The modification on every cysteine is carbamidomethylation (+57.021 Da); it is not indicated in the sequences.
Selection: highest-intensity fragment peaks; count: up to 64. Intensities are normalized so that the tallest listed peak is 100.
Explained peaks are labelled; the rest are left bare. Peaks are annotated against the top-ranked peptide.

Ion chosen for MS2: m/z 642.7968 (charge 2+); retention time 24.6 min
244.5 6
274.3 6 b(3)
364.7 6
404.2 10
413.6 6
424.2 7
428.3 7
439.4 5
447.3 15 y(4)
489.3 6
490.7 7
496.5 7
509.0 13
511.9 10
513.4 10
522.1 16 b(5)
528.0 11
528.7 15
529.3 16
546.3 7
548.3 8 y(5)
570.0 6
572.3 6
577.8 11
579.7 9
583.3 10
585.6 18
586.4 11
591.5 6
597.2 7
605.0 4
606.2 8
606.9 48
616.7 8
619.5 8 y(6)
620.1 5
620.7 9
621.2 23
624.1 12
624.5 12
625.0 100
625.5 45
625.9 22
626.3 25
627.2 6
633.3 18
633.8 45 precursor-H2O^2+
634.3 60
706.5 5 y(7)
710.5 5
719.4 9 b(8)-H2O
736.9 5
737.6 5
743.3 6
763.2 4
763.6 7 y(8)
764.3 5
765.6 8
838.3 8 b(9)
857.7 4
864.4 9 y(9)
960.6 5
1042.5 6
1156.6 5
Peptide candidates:
  ASDFTGSATSNAR (near certain, 99%)
Chemical formula: C51H81N17O22 | Calculated mass: 1283.5742 Da | Error: +3.8 ppm | Bond coverage: 7 of 12 | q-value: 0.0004 | Precursor neutral mass: 1283.579 Da | Residues the ladder does not order: A1-D3, S10-R13

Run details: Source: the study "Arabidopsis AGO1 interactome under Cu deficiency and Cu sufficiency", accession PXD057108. Organism of origin: Arabidopsis thaliana. The sample: strain: Col-0; material: seedlings; time: 12 days growth; extract: Strep-Tactin affinity purification of TST-AGO1 complexes. The enzyme used for digestion was trypsin. The spectra come from Orbitrap Fusion, and fragmentation was by CID. Fragments were measured at unit resolution, so match them within 0.5 m/z.